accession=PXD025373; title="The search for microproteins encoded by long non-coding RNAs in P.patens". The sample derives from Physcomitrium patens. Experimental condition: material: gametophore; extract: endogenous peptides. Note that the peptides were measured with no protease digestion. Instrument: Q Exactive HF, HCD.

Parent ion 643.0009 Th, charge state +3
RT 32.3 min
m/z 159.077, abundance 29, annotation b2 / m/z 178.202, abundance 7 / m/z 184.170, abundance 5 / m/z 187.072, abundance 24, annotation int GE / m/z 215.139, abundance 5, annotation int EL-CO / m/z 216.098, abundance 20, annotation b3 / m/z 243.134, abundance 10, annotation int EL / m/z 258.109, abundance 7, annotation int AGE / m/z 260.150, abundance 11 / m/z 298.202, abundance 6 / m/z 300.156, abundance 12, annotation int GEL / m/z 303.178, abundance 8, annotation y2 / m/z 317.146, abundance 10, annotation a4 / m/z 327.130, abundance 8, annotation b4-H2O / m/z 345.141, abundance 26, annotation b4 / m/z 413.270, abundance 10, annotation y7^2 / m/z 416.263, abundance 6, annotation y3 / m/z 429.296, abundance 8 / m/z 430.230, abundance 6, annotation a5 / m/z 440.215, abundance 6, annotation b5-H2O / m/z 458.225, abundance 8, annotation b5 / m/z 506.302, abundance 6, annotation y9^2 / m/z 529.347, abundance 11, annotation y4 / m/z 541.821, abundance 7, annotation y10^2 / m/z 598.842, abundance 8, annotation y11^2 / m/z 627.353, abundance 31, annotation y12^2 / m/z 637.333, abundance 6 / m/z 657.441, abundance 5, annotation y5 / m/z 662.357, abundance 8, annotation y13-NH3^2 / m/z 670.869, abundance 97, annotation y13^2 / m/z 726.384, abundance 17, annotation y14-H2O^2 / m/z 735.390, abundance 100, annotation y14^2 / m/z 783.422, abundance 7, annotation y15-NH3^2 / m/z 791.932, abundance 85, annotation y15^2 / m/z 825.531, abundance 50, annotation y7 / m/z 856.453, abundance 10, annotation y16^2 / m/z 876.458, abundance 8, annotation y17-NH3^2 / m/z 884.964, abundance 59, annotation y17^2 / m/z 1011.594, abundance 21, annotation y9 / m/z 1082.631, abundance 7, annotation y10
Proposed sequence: SAGELESGNAGEPAKLIRQ (very high, 99%)
Molecular formula: C80H135N25O30; Theoretical neutral mass: 1925.9807 Da; Cleavages seen: 14 of 18; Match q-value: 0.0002; Measured neutral mass: 1925.981 Da; Residues the ladder does not order: S1-A2, G11-E12, P13-A14, R18-Q19